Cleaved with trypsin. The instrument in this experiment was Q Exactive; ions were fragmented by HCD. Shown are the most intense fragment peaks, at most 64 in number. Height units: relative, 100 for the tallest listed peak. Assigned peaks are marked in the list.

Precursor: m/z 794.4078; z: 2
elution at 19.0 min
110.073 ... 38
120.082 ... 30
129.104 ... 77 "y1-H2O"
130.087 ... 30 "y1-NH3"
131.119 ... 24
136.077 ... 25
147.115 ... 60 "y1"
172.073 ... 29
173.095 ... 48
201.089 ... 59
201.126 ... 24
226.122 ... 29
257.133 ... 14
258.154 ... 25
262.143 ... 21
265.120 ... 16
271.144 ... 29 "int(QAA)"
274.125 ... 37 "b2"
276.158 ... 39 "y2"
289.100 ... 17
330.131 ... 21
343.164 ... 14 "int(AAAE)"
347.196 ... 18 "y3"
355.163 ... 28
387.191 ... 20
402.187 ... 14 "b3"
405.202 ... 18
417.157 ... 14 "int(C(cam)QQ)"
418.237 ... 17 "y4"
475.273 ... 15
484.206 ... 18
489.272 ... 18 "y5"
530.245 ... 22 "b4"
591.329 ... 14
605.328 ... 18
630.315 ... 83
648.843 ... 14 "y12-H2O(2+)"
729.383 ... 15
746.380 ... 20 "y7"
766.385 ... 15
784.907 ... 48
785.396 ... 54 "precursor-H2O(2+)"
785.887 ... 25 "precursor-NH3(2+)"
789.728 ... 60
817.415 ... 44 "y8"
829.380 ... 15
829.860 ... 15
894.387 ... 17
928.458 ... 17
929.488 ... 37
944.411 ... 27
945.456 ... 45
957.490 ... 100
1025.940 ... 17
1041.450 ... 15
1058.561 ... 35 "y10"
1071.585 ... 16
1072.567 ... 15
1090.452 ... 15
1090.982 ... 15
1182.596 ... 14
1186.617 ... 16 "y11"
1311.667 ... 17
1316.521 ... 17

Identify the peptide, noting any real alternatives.
LC(cam)QQLQAEQAAAEK
Confidence: almost certain